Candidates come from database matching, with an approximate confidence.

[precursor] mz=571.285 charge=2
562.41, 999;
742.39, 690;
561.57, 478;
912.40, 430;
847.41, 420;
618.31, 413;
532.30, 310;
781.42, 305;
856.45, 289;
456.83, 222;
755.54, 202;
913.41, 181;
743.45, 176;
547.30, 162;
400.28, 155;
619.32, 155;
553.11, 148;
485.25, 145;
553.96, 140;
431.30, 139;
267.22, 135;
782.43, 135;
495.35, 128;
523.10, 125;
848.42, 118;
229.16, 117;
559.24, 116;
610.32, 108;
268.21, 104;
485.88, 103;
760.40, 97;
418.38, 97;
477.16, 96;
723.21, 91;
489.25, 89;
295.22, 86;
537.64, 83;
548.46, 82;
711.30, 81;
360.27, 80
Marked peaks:
418.38: y4
547.30: y5 +E
618.31: y6 +A
781.42: y7 +Y
912.40: y8 +M
456.83: y8++
229.16: b2 +LD
360.27: b3 +M
523.10: b4 +Y
723.21: b6 +AE
561.57: precursor-H2O++
619.32: y6 13C
782.43: y7 13C
913.41: y8 13C
ID: LDMYAESLAK isolated at M+1
Confidence in the match: 85%
Mods: none; Monoisotopic mass: 1139.5533 Da; Bonds covered: 5 of 9; Residues the ladder does not order: L1-D2, S7-K10

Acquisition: The sample derives from Magallana gigas. Recorded for this sample: material: gill mitochondria; extract: phosphoprotein-enriched mitochondrial proteins. The peptides result from digestion with trypsin. MS2 resolution: low (0.5 m/z tolerance).